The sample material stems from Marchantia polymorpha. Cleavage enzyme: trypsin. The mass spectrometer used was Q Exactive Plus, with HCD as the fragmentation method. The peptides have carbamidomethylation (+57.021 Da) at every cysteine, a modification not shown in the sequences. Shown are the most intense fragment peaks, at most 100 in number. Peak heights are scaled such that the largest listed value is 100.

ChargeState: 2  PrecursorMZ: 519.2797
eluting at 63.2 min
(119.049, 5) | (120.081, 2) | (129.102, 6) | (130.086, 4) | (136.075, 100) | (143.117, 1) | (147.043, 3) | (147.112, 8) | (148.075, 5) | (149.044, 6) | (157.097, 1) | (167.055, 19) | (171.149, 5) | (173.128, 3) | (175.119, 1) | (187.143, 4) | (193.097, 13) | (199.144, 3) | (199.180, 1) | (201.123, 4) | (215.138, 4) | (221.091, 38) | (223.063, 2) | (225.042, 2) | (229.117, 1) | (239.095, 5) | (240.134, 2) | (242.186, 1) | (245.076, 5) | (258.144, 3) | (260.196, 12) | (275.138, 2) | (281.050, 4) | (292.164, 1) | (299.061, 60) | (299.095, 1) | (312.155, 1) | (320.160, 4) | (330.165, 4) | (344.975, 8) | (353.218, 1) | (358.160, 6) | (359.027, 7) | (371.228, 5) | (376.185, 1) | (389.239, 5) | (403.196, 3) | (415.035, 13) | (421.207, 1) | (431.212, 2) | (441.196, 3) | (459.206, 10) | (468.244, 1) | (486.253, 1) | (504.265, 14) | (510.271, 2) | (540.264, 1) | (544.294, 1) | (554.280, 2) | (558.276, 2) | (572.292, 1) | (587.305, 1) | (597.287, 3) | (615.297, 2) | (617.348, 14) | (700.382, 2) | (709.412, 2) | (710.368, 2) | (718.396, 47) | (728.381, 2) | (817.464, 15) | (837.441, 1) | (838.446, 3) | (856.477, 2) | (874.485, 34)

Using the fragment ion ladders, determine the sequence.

The 2+ precursor at m/z 519.2797 corresponds to a neutral mass of 1036.545 Da.

y ions: C-terminus first, starting mass water plus a proton (19.018):
y1 147.112: +128.094 = K
y2 260.196: +113.084 = L/I
y3 389.239: +129.043 = E
y4 504.265: +115.026 = D
y5 617.348: +113.083 = L/I
y6 718.396: +101.048 = T
y7 817.464: +99.068 = V
y8 874.485: +57.021 = G
Beyond the last y ion, up to the whole peptide (MH+): 163.07 = Y

b ladder as read from the N-terminus, with a proton (1.007) as the base:
b2 221.091: +220.084 = a gap that could be G + Y
b3 320.160: +99.069 = V
b4 421.207: +101.047 = T

The matching peptide is YGVTIDEIK; 1036.544 Da is its calculated mass. Note that the steps do not separate L from I.

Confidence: almost certain, 99%
Labelled peaks: 129.10 y1-H2O; 130.09 y1-NH3; 136.08 imm Y; 147.11 y1; 157.10 int(GV); 173.13 int(VT-CO); 187.14 int(TI-CO); 193.10 a2; 201.12 int(VT); 215.14 int(TI); 221.09 b2; 229.12 int(ID); 240.13 int(GVT-H2O); 242.19 y2-H2O; 245.08 int(DE); 258.14 int(GVT); 260.20 y2; 292.16 a3; 312.16 int(TID-H2O); 320.16 b3; 330.17 int(TID); 358.16 int(IDE); 371.23 y3-H2O; 389.24 y3; 403.20 b4-H2O; 421.21 b4; 459.21 int(TIDE); 486.25 y4-H2O; 504.27 y4; 510.27 prec-H2O++; 617.35 y5; 700.38 y6-H2O; 718.40 y6; 817.46 y7; 856.48 y8-H2O; 874.49 y8